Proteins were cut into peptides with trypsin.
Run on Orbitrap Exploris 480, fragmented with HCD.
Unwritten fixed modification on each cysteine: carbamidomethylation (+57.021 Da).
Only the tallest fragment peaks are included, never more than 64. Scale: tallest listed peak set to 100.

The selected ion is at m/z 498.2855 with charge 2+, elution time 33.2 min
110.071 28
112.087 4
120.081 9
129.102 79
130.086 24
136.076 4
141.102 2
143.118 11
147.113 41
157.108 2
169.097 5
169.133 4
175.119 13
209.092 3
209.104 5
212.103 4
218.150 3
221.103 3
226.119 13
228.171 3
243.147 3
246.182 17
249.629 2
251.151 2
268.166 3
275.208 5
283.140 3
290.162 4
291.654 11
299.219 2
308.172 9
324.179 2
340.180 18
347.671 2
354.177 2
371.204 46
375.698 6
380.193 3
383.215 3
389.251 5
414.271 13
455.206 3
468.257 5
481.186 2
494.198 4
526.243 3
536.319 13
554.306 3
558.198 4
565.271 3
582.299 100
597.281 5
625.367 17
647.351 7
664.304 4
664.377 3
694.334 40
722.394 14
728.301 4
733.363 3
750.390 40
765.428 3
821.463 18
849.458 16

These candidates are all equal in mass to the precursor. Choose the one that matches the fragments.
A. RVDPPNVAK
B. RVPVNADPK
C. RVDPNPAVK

Answer C: RVDPNPAVK.

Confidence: 0.99
Assigned peaks: 582.299 b5 | 129.102 y1-H2O | 371.204 b3 | 147.113 y1 | 750.390 b7 | 130.086 y1-NH3 | 821.463 a8 | 340.180 b6^2 | 625.367 y6 | 246.182 y2 | 849.458 b8 | 722.394 a7 | 226.119 b4-NH3^2 | 414.271 y4 | 291.654 b5^2 | 375.698 b7^2 | 169.097 internal PA | 468.257 b4 | 212.103 internal PN | 112.087 Imm-R-NH3 | 228.171 y2-H2O | 565.271 b5-NH3 | 283.140 b5-NH3^2 | 554.306 a5 | 733.363 b7-NH3 | 380.193 internal PNPA | 268.166 internal PAV | 354.177 b3-NH3 | 141.102 internal PA-CO